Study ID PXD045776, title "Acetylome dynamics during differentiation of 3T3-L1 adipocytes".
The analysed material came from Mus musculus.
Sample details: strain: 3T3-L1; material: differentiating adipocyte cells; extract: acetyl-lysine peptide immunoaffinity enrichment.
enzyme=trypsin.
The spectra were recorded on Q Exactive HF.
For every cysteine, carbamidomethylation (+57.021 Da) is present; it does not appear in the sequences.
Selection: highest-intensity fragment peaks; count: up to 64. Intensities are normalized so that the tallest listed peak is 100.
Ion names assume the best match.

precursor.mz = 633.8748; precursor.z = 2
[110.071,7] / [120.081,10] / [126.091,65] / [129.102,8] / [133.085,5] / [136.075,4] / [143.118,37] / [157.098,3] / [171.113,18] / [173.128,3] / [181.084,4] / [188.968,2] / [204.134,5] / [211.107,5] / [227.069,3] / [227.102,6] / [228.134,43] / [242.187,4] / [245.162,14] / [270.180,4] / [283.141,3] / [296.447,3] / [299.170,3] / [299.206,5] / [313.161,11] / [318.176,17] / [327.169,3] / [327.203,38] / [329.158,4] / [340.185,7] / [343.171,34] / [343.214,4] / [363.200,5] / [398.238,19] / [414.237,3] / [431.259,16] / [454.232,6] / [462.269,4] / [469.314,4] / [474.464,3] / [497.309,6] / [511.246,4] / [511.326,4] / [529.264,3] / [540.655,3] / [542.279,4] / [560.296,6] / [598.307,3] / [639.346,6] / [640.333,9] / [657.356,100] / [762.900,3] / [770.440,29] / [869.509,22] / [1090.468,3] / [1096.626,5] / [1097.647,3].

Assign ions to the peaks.
y6 = 657.356 | immonium K(ac)-NH3 = 126.091 | b3 = 228.134 | int(VGK[Acetyl]) = 327.203 | a2 = 143.118 | y7 = 770.440 | y8 = 869.509 | b4 = 398.238 | b2 = 171.113 | y3 = 318.176 | y4 = 431.259 | y6-NH3 = 640.333 | y1-H2O = 129.102 | int(IPE) = 340.185 | y6-H2O = 639.346 | int(PELN) = 454.232 | int(PE) = 227.102 | b5 = 497.309 | y10 = 1096.626 | y2 = 204.134 | a5 = 469.314 | int(K[Acetyl]V-CO) = 242.187 | int(K[Acetyl]V) = 270.180 | y4-NH3 = 414.237 | int(VG) = 157.098

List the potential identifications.
AVGK[Acetyl]VIPELNGK
Reliability: 99%
Not ruled out: none in contention

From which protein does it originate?
Glyceraldehyde-3-phosphate dehydrogenase (Gapdh, P16858), residues 214 to 225 (not unique: other genes encoding it, 5).

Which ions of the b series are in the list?
b2, b3, b4 and b5.

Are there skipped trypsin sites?
Zero missed sites.

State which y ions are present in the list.
y2, y3, y4, y6, y7, y8 and y10.